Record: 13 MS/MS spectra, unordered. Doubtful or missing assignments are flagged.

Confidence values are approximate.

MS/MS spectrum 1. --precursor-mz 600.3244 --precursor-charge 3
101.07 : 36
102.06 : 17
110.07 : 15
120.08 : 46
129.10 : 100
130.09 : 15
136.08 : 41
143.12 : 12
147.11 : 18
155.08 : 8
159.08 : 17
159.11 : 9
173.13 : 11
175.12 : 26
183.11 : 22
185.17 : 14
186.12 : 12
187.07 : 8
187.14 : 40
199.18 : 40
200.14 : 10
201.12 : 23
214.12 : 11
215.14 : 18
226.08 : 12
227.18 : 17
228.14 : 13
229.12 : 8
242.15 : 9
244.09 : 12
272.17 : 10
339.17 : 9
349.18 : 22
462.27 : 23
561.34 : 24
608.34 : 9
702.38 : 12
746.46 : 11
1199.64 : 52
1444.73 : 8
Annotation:
- imm Q, 101.07
- y1, 175.12
- a2, 199.18
- b2, 227.18
- y2, 272.17
- y11++, 608.34
- y13, 1444.73
Candidate sequences:
1. ILQNDGVVTSLC[+57.0215]ARPR (0.90)
Modified residues: carbamidomethylation on C12
Formula: C75H131N25O24S
Error: -0.3 ppm
Intensity explained: 18%
Backbone bonds with an ion: 5 of 15
Measured neutral mass: 1797.951 Da
Order taken from the database: N4-D5, G6-R14

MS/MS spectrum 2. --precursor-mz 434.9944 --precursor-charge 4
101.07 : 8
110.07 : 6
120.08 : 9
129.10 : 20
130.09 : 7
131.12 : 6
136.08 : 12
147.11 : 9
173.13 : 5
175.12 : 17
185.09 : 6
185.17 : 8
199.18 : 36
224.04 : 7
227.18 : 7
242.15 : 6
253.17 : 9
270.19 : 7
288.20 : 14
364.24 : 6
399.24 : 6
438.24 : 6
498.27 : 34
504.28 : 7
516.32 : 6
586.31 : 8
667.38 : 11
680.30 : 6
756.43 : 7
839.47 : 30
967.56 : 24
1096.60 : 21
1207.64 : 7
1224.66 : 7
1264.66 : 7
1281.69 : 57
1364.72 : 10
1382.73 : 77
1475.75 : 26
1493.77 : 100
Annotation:
- imm Q, 101.07
- y1, 175.12
- a2, 199.18
- b2, 227.18
- internal LQ, 242.15
- y5, 586.31
- y7, 839.47
- y8, 967.56
- y9, 1096.60
- y10-NH3, 1207.64
- y10, 1224.66
- y11-NH3, 1264.66
- y11, 1281.69
- y12-H2O, 1364.72
- y12, 1382.73
- y13-NH3, 1493.77
Candidate sequences:
1. LLQTGQEKPRPGAWR (0.99)
Modified residues: none
Formula: C77H125N25O21
Error: +0.2 ppm
Intensity explained: 64%
Backbone bonds with an ion: 9 of 14
Measured neutral mass: 1735.948 Da
Order taken from the database: P9-R10, P11-W14

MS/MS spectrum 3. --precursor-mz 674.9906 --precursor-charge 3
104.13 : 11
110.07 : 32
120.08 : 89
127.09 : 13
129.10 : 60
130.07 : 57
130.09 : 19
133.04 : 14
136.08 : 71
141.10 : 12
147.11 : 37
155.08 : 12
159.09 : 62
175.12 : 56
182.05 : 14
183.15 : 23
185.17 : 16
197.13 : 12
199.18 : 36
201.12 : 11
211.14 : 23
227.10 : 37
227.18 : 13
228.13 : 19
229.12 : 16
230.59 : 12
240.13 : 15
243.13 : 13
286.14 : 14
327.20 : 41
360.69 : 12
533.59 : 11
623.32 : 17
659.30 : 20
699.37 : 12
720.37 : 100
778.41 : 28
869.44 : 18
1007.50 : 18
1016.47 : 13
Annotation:
- imm H, 110.07
- imm Y, 136.08
- imm W, 159.09
- y1, 175.12
- y6++, 360.69
- y5, 623.32
- b6, 659.30
- y6, 720.37
- b8, 869.44
- y8, 1007.50
- b9, 1016.47
Candidate sequences:
1. AVYHGMPLM[+15.9949]WTPGYLDR (0.90)
Modified residues: oxidation on M9
Formula: C93H135N23O24S2
Error: +0.4 ppm
Intensity explained: 38%
Backbone bonds with an ion: 6 of 16
Measured neutral mass: 2021.950 Da
Order taken from the database: A1-M6, P7-L8, W10-T11, G13-D16

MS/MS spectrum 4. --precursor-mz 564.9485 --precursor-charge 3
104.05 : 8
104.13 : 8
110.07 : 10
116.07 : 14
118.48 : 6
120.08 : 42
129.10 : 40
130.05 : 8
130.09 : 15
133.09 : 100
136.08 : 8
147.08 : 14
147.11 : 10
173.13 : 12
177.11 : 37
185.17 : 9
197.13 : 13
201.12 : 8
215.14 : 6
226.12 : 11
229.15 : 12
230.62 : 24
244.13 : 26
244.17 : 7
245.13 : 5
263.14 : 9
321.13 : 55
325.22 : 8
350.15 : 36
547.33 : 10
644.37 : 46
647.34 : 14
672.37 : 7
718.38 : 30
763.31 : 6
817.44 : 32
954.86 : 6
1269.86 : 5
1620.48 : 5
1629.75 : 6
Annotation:
- imm M, 104.05
- y1-H2O, 129.10
- y1-NH3, 130.09
- y1, 147.11
- y4-NH3++, 201.12
- b3-H2O, 226.12
- y2-NH3, 229.15
- b3, 244.13
- y6, 647.34
- y7, 718.38
- b7, 763.31
- y8, 817.44
Candidate sequences:
1. VSGVEC[+57.0215]MIVANDATVK (0.90)
Modified residues: carbamidomethylation on C6
Formula: C70H121N19O25S2
Error: +0.8 ppm
Intensity explained: 29%
Backbone bonds with an ion: 6 of 15
Measured neutral mass: 1691.824 Da
Order taken from the database: V1-G3, V4-M7, N11-V15

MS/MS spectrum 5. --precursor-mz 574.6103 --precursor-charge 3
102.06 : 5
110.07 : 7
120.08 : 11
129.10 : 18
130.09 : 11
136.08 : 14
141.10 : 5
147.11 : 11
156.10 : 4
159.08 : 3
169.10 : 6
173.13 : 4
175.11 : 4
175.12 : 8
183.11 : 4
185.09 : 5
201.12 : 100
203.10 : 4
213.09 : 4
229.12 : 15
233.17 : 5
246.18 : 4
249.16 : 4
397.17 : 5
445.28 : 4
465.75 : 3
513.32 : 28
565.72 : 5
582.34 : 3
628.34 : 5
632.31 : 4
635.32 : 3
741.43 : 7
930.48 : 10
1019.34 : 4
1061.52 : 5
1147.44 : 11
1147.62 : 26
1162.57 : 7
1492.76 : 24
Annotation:
- imm E, 102.06
- imm H, 110.07
- imm F, 120.08
- y1-H2O, 129.10
- y1-NH3, 130.09
- y1, 147.11
- internal TT-CO, 175.11
- internal TT-H2O, 185.09
- a2, 201.12
- internal TT, 203.10
- b2, 229.12
- y2, 246.18
- y4, 445.28
- y8++, 465.75
- y5, 582.34
- y11++, 632.31
- y8, 930.48
- y9, 1061.52
- y10, 1162.57
Candidate sequences:
1. DIETTTMSNFHAQVK (0.99)
Modified residues: none
Formula: C73H116N20O26S
Error: +0.0 ppm
Intensity explained: 57%
Backbone bonds with an ion: 9 of 14
Measured neutral mass: 1720.809 Da
Order taken from the database: D1-I2, E3-T4, S8-F10, A12-Q13

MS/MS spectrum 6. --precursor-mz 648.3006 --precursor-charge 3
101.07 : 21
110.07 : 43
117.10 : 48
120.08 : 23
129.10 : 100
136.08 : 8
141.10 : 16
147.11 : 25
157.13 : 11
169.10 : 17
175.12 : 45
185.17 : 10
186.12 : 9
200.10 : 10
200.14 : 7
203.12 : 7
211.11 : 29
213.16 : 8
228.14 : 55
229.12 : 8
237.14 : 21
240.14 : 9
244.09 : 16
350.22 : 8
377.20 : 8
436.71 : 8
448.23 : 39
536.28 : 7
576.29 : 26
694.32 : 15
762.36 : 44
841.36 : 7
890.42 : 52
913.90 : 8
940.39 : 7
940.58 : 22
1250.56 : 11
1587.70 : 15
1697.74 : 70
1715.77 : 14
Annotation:
- imm Q, 101.07
- imm H, 110.07
- y1, 175.12
- internal QA, 200.10
- a2, 200.14
- b2-NH3, 211.11
- b2, 228.14
- internal QD, 244.09
- y3, 377.20
- y8-H2O++, 436.71
- y4, 448.23
- y5, 576.29
- y12++, 694.32
- y7, 762.36
- y8, 890.42
- y16-NH3++, 913.90
- b8, 940.39
- y11, 1250.56
- y14, 1587.70
- y15-H2O, 1697.74
- y15, 1715.77
Candidate sequences:
1. VQQAEHC[+57.0215]SIQDAQAAMR (0.99)
Modified residues: carbamidomethylation on C7
Formula: C77H127N27O28S2
Error: +0.7 ppm
Intensity explained: 60%
Backbone bonds with an ion: 11 of 16
Measured neutral mass: 1941.880 Da
Order taken from the database: V1-Q2, A4-E5, C7-S8, D11-A12, A15-M16

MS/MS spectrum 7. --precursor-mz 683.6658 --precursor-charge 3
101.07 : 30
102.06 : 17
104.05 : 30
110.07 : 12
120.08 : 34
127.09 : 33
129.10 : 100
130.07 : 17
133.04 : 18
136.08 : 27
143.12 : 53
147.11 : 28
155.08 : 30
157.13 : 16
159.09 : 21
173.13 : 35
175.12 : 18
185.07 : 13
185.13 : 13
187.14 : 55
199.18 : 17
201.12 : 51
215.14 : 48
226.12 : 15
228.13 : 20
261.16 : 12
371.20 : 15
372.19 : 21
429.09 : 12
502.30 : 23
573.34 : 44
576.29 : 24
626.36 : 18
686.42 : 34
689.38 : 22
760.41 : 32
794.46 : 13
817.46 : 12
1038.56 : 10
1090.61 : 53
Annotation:
- imm Q, 101.07
- imm E, 102.06
- imm M, 104.05
- a2, 127.09
- y1-H2O, 129.10
- y1, 147.11
- b2, 155.08
- y2, 261.16
- y3-H2O, 371.20
- y3-NH3, 372.19
- y4, 502.30
- y5, 573.34
- y6, 686.42
- y7, 817.46
Candidate sequences:
1. GPMSMKEVDEQMLAIQNK (0.90)
Modified residues: none
Formula: C85H145N23O29S3
Error: +0.7 ppm
Intensity explained: 39%
Backbone bonds with an ion: 7 of 17
Measured neutral mass: 2047.976 Da
Order taken from the database: G1-P2, M3-Q11, I15-Q16

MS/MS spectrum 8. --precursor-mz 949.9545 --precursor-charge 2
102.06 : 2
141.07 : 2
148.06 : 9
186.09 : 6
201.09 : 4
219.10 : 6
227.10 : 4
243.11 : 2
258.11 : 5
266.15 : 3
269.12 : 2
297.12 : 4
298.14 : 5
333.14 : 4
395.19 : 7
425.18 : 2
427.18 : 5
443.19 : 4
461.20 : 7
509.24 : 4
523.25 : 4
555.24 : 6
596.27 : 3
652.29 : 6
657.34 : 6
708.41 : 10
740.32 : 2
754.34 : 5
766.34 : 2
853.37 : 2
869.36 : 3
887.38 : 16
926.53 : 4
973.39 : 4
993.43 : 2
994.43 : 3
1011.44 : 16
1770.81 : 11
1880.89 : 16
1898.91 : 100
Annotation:
- a1, 102.06
- b2, 201.09
- y6, 657.34
- y8, 926.53
- b8, 973.39
- prec, 1898.91
Candidate sequences:
1. EAEEENRDRIPGPVC[+57.0215]K (0.60)
Measured neutral mass: 1897.894 Da

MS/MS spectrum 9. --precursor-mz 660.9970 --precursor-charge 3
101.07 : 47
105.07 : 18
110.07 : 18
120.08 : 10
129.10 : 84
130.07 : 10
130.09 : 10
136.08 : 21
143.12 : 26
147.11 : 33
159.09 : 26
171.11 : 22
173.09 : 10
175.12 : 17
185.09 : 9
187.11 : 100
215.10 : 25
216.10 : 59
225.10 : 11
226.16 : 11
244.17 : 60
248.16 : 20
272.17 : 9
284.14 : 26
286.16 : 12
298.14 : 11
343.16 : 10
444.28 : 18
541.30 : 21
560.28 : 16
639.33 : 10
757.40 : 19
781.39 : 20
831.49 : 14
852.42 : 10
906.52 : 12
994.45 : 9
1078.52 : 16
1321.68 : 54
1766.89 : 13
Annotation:
- imm Q, 101.07
- imm F, 120.08
- y1, 175.12
- a2, 187.11
- b2, 215.10
- y2, 272.17
- internal PEA, 298.14
- b3, 343.16
- y7, 781.39
- y8, 852.42
- y10, 1078.52
- y15, 1766.89
Candidate sequences:
1. DVQEFRKPEASSFSTPR (0.90)
Modified residues: none
Formula: C86H133N25O29
Error: -0.5 ppm
Intensity explained: 30%
Backbone bonds with an ion: 7 of 16
Measured neutral mass: 1979.969 Da
Order taken from the database: D1-V2, E4-K7, P8-E9, S11-T15

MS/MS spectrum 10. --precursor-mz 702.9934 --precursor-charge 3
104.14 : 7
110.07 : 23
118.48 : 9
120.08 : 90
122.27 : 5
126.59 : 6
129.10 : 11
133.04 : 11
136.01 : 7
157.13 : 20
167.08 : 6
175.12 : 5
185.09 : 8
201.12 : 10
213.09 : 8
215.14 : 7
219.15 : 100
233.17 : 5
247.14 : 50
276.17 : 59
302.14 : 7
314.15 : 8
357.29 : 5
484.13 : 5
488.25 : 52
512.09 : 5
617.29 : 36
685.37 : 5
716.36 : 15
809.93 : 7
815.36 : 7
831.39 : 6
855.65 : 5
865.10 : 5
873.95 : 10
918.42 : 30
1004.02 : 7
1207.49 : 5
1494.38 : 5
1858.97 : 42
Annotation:
- imm F, 120.08
- imm C(cam), 133.04
- a2, 157.13
- internal PS-H2O, 167.08
- y1, 175.12
- internal PS, 185.09
- internal PD, 213.09
- y2, 276.17
- internal VSD, 302.14
- y4, 488.25
- y5, 617.29
- y6, 716.36
- y7, 831.39
- y8, 918.42
Candidate sequences:
1. ALPSFPTSEC[+57.0215]VSDVEPDTR (0.90)
Modified residues: carbamidomethylation on C10
Formula: C89H139N23O34S
Error: +0.4 ppm
Intensity explained: 49%
Backbone bonds with an ion: 7 of 18
Measured neutral mass: 2105.958 Da
Order taken from the database: A1-V11, P16-D17

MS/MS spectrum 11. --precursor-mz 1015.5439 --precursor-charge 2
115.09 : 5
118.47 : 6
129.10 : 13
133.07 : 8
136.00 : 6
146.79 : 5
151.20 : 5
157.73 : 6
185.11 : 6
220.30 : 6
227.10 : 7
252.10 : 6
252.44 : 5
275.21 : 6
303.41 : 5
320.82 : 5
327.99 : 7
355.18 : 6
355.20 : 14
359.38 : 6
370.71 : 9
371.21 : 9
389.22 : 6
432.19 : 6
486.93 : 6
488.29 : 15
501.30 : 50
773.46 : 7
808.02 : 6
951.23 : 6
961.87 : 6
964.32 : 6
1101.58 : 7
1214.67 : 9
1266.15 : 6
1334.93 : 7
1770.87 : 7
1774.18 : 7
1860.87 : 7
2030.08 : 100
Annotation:
- y1-H2O, 129.10
- y2, 275.21
- internal PEK, 355.20
- b3-H2O, 371.21
- b3, 389.22
- b4, 488.29
- y4, 501.30
- y10, 1101.58
- y11, 1214.67
- prec, 2030.08
Candidate sequences:
1. KPYVVNDLEAEASLPEKK (0.90)
Modified residues: none
Formula: C91H148N22O30
Error: +0.0 ppm
Intensity explained: 55%
Backbone bonds with an ion: 6 of 17
Measured neutral mass: 2029.073 Da
Order taken from the database: K1-Y3, V5-D7, E9-L14, P15-E16

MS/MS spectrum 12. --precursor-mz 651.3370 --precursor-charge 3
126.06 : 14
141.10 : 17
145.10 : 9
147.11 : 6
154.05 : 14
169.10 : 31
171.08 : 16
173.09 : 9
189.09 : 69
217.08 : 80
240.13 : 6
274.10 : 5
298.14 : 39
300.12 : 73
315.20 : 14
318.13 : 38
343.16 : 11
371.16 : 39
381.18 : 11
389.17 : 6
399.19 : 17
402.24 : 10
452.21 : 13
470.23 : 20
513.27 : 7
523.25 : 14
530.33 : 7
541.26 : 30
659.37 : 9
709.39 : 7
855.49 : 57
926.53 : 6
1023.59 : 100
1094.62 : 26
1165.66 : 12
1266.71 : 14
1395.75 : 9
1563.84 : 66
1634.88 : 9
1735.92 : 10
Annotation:
- internal AP-CO, 141.10
- internal TA-CO, 145.10
- y1, 147.11
- internal AP, 169.10
- internal TA, 173.09
- a2, 189.09
- b2, 217.08
- internal APA, 240.13
- internal PAE, 298.14
- b3-H2O, 300.12
- y3, 315.20
- b3, 318.13
- b4-H2O, 371.16
- b4, 389.17
- internal ETAP, 399.19
- y4, 402.24
- internal PAETA, 470.23
- y5, 530.33
- internal PAETAA, 541.26
- y6, 659.37
- y8, 855.49
- y9, 926.53
- y10, 1023.59
- y11, 1094.62
- y12, 1165.66
- y13, 1266.71
- y14, 1395.75
- y16, 1563.84
- y17, 1634.88
- y18, 1735.92
Candidate sequences:
1. SETAPAETAAPAPVEKSPAK (0.99)
Modified residues: none
Formula: C84H138N22O31
Error: -0.3 ppm
Intensity explained: 88%
Backbone bonds with an ion: 15 of 19
Measured neutral mass: 1950.989 Da
Order taken from the database: S1-E2, P5-A6, P13-V14, P18-A19

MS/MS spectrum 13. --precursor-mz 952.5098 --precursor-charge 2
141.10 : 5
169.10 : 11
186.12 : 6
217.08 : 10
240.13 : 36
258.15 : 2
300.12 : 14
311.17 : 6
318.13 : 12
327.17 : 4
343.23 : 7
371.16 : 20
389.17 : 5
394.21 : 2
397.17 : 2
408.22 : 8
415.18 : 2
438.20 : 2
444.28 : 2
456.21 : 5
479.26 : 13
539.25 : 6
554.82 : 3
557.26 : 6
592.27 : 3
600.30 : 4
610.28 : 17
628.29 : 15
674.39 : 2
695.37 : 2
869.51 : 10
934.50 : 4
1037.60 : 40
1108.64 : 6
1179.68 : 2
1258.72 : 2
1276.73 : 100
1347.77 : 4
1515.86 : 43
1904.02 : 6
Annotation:
- internal AP-CO, 141.10
- internal AP, 169.10
- b2, 217.08
- internal APA, 240.13
- internal EK, 258.15
- b3-H2O, 300.12
- internal APAA, 311.17
- b3, 318.13
- y3, 343.23
- b4-H2O, 371.16
- b4, 389.17
- internal PAAPA, 408.22
- y4, 444.28
- internal PAAPAA, 479.26
- b6-H2O, 539.25
- y11++, 554.82
- b6, 557.26
- a7, 600.30
- b7-H2O, 610.28
- b7, 628.29
- y14++, 674.39
- y8, 869.51
- y10, 1037.60
- y11, 1108.64
- y12, 1179.68
- y13-H2O, 1258.72
- y13, 1276.73
- y14, 1347.77
- y16, 1515.86
- prec, 1904.02
Candidate sequences:
1. SETAPAAPAAPAPAEKTPVK (0.99)
Modified residues: none
Formula: C84H138N22O28
Error: -0.0 ppm
Intensity explained: 93%
Backbone bonds with an ion: 11 of 19
Measured neutral mass: 1903.005 Da
Order taken from the database: S1-E2, P5-A6, P11-A12, P13-K16, P18-K20

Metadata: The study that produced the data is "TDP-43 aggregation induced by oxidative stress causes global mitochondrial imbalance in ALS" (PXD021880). Material from Mus musculus was analysed. The digestion used trypsin. The peptides were measured on Q Exactive HF. Note that fragments of known charge are reported as if singly charged.